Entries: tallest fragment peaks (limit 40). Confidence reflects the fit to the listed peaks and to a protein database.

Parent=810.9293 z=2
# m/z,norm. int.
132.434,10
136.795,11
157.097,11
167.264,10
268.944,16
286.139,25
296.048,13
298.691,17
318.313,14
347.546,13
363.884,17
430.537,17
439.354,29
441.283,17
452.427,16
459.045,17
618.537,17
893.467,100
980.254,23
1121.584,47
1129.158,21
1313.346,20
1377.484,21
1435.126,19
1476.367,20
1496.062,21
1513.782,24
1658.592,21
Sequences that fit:
  GVEITVEPQSLSFSK [probable]
Modifications: none
Explained intensity: 30%
Backbone bonds with an ion: 4 of 14
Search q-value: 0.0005
Order taken from the database: G1-V2, I4-T5, V6-E7, P8-K15
Peak identities:
b2	157.097
b3	286.139
y8	893.467
y10	1121.584

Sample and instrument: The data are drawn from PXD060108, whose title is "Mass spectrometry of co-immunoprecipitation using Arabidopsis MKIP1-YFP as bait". Biological source: Arabidopsis thaliana. Recorded for this sample: strain: Col-0; extract: anti-YFP co-immunoprecipitate. The protease here was trypsin. What were the spectra measured on? Q Exactive. Processing: isotope clusters collapsed and converted to charge 1; other peaks left as measured.